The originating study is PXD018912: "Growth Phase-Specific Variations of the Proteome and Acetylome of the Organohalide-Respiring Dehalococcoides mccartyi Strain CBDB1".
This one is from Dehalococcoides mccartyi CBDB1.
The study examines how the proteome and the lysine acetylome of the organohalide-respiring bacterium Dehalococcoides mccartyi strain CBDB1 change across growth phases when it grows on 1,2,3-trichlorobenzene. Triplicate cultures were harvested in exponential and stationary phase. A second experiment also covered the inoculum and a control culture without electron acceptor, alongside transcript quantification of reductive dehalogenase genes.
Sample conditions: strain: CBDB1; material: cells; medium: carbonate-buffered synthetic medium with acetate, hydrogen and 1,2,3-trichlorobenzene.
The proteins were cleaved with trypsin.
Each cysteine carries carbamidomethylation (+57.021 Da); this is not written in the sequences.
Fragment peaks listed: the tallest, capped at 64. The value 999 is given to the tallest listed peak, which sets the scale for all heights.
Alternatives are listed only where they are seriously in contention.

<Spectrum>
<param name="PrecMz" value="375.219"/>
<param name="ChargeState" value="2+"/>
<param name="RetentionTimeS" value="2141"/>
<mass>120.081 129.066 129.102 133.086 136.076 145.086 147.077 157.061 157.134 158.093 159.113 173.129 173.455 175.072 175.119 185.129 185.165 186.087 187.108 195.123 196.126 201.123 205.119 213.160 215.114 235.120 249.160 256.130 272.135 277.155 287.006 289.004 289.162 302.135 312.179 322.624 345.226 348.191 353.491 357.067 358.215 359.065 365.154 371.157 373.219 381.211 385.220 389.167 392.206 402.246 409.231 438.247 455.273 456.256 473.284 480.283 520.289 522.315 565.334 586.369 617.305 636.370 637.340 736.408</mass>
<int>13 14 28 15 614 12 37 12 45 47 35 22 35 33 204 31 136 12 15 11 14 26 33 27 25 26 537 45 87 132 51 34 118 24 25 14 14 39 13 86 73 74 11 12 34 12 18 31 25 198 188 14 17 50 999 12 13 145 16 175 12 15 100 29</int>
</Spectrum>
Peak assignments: y1 (175.119), y3 (289.162), y4 (402.246), y5 (473.284), y6 (586.369), b2 (277.155), b3 (348.191), y1-NH3 (158.093), y2-NH3 (215.114), y3-NH3 (272.135), y4-NH3 (385.220), y5-NH3 (456.256), a2 (249.160), int LA-CO (157.134), int LA (185.129), Y immonium (136.076)
Putative peptide: YLALGGR
ID confidence: almost certain
Modified residues: none; Monoisotopic mass: 748.4232 Da; Intensity explained: 66%; Bonds covered: 5 of 6; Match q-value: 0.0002; Protein match: DegV family protein (degV, A0A916KLX6); Position in protein: 167-173